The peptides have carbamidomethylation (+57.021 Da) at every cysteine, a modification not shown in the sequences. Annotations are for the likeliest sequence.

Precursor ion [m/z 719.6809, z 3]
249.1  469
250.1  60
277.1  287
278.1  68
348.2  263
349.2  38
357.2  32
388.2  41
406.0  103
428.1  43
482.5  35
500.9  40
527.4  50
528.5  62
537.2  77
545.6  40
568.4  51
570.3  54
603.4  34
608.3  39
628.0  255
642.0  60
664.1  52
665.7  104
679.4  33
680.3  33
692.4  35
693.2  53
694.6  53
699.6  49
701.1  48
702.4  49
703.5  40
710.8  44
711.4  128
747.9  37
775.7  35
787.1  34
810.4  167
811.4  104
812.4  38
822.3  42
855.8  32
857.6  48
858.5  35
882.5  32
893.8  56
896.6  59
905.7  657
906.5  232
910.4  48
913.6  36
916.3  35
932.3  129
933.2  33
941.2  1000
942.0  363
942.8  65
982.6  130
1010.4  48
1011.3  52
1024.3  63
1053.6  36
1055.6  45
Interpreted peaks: 941.2 = y17^2+; 905.7 = y16^2+; 249.1 = a2; 277.1 = b2; 348.2 = b3; 628.0 = y17^3+; 810.4 = y6-H2O; 932.3 = y17-H2O^2+ or y17-NH3^2+; 711.4 = y12^2+; 665.7 = b13^2+ or y18^3+; 811.4 = y6-H2O isotope; 608.3 = b5; 679.4 = b6
Best candidate: YIAPYAGSAIGQHWM[+15.9949]YQGK
ID confidence: 90%
Modified residues: oxidation on M15
Calculated monoisotopic mass: 2156.0149 Da
Precursor mass error: +2.7 ppm
Explained intensity: 55%
Protein match: ATP synthase subunit alpha (atpA, U1GMK3)
Protein positions: 249-267
Organism: Cutibacterium granulosum

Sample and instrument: The sample comes from Cutibacterium granulosum DSM 20700. Digestion of the proteins employed trypsin. Fragmentation by CID; spectra measured on Orbitrap Fusion Lumos. Fragment masses are of low resolution, good to about 0.5 m/z.